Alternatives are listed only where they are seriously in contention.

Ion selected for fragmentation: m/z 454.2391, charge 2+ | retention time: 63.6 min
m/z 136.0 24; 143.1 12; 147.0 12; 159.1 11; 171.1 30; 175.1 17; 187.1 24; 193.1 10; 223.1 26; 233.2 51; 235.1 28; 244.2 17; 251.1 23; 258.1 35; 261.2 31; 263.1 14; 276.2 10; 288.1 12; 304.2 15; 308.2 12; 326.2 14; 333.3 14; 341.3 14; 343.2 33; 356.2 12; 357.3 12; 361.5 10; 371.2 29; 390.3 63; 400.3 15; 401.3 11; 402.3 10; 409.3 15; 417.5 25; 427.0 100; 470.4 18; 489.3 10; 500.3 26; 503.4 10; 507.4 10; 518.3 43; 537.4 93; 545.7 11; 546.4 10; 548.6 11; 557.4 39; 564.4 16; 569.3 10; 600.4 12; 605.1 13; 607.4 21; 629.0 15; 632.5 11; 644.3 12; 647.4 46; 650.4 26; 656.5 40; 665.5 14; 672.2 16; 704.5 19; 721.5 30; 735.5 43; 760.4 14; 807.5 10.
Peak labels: a2 at 159.1 | y1 at 175.1 | b2 at 187.1 | b3 at 258.1 | y2 at 276.2 | y3 at 333.3 | y7 2+ at 361.5 | b4 at 371.2 | y4 at 390.3 | b5-H2O at 500.3 | b5 at 518.3 | y5 at 537.4 | b6-H2O at 557.4 | y6 at 650.4 | y7 at 721.5
Candidates, best first: {"GEALFGGTR": "99%"}
Formula: C39H62N12O13
Backbone bonds with an ion: 7 of 8
From protein: Uncharacterized protein (CGC20_35450, A0A3S7WRC9)
Organism: Leishmania donovani

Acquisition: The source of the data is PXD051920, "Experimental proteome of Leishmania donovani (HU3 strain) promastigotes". The biological source of the sample is Leishmania donovani. Sample conditions: strain: HU3; material: promastigote cells; time: mid-logarithmic growth phase; medium: RPMI with 10% fetal bovine serum and hemin. For digestion, trypsin was used. Measured on LTQ Orbitrap Velos. MS2 resolution: low (0.5 m/z tolerance).